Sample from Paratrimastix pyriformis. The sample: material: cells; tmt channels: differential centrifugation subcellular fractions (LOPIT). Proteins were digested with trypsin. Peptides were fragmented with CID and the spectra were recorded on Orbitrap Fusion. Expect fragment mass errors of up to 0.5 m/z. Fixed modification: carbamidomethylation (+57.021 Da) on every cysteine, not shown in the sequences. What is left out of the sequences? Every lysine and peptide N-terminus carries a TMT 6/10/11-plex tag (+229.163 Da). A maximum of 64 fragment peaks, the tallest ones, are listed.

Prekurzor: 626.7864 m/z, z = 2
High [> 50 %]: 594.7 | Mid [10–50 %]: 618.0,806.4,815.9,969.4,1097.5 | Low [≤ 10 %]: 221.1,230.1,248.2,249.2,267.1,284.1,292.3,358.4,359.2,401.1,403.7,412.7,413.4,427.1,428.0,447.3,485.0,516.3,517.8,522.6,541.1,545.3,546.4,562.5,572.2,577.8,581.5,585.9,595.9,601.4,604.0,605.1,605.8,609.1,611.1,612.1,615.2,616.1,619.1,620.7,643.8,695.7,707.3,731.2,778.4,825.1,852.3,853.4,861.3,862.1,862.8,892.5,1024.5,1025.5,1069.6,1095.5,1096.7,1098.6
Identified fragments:
y3 +YQH 447.3
y4 +V 546.4
b4 707.3
b5 +V 806.4
b6 +Y 969.4
b7 +Q 1097.5
y2-NH3 267.1
precursor-H2O^2 618.0
b7 iso1 1098.6
Match: MGCEVYQH, probability 99%
PTMs: only the fixed ones
Mass error: +0.3 ppm
Matched intensity: 36%
Bonds covered: 4 of 7
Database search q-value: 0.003
Organism: Paratrimastix pyriformis
Observed mass: 1251.558 Da